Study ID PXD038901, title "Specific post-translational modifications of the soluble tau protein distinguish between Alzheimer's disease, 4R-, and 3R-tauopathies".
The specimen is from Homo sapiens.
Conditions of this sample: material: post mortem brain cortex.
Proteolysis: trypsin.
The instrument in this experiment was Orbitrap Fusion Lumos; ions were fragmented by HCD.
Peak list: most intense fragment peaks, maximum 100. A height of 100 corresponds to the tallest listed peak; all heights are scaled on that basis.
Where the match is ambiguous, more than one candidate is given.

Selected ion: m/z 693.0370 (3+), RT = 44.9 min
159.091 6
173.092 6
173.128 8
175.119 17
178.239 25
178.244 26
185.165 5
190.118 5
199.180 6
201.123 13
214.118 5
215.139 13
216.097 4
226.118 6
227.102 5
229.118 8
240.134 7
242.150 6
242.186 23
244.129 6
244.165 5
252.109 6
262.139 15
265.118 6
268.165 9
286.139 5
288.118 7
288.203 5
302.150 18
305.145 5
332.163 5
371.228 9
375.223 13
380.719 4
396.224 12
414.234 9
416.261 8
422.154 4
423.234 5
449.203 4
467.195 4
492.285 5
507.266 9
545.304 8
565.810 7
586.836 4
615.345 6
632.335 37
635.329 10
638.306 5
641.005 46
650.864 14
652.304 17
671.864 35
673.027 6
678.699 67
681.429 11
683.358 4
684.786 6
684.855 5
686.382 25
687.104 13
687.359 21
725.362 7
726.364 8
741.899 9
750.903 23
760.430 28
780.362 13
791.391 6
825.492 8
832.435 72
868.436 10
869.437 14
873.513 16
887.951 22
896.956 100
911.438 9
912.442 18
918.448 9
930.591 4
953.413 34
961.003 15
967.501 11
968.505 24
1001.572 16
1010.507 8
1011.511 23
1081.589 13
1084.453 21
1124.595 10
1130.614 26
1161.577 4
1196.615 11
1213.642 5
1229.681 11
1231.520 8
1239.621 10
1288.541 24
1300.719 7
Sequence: [+43.0058]-LKEYEAAVEQLKSEQIR, probability 75%; else LK[+43.0058]EYEAAVEQLKSEQIR, probability 10%
Localization is not certain.
Observed mass: 2076.089 Da
Marked peaks, taking the likeliest candidate: {"y1": 175.119, "y2": 288.203, "y3": 416.261, "y4": 545.304, "y5": 632.335, "y6": 760.430, "y6++": 380.719, "y7": 873.513, "y8": 1001.572, "y9": 1130.614, "y9++": 565.810, "y10": 1229.681, "y10++": 615.345, "y11": 1300.719, "y11++": 650.864, "y12++": 686.382, "y13++": 750.903, "y14++": 832.435, "y15++": 896.956, "y16++": 961.003, "y16+++": 641.005, "b3": 414.234, "y8-H2O++": 492.285, "y13-H2O++": 741.899, "y15-H2O++": 887.951, "b2-NH3": 268.165, "b3-H2O": 396.224, "p-NH3+++": 687.359, "internal AAV": 242.150, "internal EYE": 422.154}